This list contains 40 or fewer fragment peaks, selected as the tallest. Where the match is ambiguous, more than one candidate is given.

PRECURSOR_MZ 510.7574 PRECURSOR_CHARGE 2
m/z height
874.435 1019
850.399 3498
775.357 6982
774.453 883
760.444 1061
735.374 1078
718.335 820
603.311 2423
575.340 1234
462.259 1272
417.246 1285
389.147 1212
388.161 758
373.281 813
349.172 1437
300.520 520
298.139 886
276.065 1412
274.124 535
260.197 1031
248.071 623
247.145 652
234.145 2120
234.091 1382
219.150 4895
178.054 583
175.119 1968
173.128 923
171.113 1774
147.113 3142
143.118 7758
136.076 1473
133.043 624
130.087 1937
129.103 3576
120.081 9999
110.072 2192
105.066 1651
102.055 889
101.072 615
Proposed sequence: AVDC[Carbamidomethyl]LLDSK
P(correct): 99%
Elemental formula: C42H73N11O16S
Monoisotopic mass: 1019.4957 Da
Precursor error: +4.4 ppm
From protein: Translocation protein SEC62 (SEC62, Q99442)
Residues: 52-60
Taxon: Homo sapiens
Neutral mass: 1019.500 Da
Residues whose order the peaks leave open: A1-V2
What each peak is: 129.103 [y1-H2O] | 130.087 [y1-NH3] | 133.043 [immonium C(cam)] | 143.118 [a2] | 147.113 [y1] | 171.113 [b2] | 234.145 [y2] | 349.172 [y3] | 389.147 [int(DC[Carbamidomethyl]L)] | 462.259 [y4] | 575.340 [y5] | 735.374 [y6] | 850.399 [y7]

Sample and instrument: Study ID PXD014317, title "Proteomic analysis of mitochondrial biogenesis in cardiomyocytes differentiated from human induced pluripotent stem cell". Species in the dataset: Homo sapiens and Mus musculus. Sample details: material: iPSC-derived cardiomyocytes; time: day 39 of differentiation; extract: mitochondria-enriched protein extract. Digestion: trypsin. MS instrument: Q Exactive.